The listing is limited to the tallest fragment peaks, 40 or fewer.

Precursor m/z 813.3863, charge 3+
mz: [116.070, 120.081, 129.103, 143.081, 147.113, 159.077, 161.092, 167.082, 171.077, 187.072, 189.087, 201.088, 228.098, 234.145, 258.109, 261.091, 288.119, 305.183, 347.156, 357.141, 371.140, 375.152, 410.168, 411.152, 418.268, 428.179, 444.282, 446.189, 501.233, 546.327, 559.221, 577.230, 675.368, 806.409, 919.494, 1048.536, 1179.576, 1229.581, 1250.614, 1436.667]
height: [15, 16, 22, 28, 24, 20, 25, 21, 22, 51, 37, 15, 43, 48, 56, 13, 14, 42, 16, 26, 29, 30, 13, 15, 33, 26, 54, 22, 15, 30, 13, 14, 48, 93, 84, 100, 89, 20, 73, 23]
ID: QMQAEC(+57.02)TFTNHAFDSLIPSLK
Est. probability: 0.60
Neutral mass: 2437.137 Da
Fragment matches:
120.081	Imm-F
129.103	y1-H2O
147.113	y1
371.140	b3-NH3
444.282	y4
Apparently also in the isolation window: STGEAMELMEQLASK (2+, m/z 812.88): b2 189.087, y2 234.145, y3 305.183, b4 375.152, y4 418.268, b5 446.189, y5 546.327, b6 577.230, y6 675.368, y7 806.409, y8 919.494, y9 1048.536, y10 1179.576, y11 1250.614, y13 1436.667

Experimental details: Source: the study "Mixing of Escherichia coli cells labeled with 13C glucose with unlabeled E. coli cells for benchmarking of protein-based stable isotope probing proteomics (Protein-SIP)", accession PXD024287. The sample was taken from Escherichia coli. Benchmark for protein-based stable isotope probing (Protein-SIP) algorithms. Escherichia coli was grown to near-complete labeling on M9 glucose in which 1% or 10% of the glucose was single-carbon (13C2) or fully labeled (13C1-6) 13C glucose, in triplicate cultures. Labeled cells were then mixed with unlabeled cells at fixed ratios (50% to 99% unlabeled) to test quantification of partial labeling. The sample: strain: K-12; material: cell pellet; medium: M9 minimal medium with glucose. Proteins were subjected to digestion with trypsin. Fragmentation was carried out by HCD, with Q Exactive Plus as the instrument.